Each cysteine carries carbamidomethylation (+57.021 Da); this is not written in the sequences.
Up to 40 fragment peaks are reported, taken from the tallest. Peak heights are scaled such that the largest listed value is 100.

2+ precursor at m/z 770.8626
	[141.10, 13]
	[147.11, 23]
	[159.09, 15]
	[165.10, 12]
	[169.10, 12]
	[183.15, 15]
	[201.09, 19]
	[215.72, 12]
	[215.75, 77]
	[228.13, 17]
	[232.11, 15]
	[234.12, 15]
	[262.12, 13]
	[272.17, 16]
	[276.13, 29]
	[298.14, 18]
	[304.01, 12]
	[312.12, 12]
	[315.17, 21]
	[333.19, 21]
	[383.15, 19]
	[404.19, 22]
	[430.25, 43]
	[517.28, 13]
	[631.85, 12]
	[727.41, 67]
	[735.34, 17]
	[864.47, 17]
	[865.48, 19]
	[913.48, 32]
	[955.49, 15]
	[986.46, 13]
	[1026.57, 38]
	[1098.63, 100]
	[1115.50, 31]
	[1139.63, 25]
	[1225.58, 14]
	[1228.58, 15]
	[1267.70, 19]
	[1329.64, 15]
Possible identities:
* APM(ox)YLDVTWDWK (0.90)
Molecular formula: C73H101N15O20S; Explained intensity: 12%; Cleavages seen: 5 of 11; Source protein: Methyltransferase-like 26 (METTL26, Q32KX8); Protein positions: 81-92; Observed mass: 1539.711 Da; Order not fixed by the main ion series: A1-P2, Y4-V7, T8-D10
What each peak is:
ion	m/z
a2	141.10
y1	147.11
immonium W	159.09
b2	169.10
y2	333.19
y5	735.34
y9	1225.58

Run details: In terms of species, the sample is from Bos taurus. Experimental condition: material: testes parenchyma. Proteolysis: trypsin. Run on Q Exactive, fragmented with HCD.